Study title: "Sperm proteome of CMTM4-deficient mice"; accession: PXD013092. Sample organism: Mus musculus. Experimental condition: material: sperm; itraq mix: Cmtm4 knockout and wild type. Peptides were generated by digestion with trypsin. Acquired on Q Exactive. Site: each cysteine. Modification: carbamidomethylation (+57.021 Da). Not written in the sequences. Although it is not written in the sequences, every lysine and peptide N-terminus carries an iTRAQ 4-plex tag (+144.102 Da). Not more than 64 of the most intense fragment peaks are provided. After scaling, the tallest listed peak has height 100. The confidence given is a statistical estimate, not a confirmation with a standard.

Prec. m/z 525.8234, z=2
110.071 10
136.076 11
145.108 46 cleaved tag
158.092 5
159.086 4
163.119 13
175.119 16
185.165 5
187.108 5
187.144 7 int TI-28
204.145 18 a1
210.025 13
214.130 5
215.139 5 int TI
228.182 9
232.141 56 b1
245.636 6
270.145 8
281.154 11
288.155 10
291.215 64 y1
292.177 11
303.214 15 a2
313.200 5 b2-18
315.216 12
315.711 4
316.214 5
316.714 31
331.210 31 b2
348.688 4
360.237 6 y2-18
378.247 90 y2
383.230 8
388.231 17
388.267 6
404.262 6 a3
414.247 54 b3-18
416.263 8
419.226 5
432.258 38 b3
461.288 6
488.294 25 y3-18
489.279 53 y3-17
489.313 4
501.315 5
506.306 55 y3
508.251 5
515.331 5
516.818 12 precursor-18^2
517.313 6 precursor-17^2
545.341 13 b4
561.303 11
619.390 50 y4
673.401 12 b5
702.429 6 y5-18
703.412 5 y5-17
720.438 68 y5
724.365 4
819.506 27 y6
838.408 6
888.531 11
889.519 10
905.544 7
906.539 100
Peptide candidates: {"SVTIQSK": "99%"}
PTMs: only the fixed ones
Molecular formula: C40[13C]6H83N11[15N]2O14
Backbone bonds with an ion: 6 of 6
Taxon: Mus musculus
Residues whose order the peaks leave open: none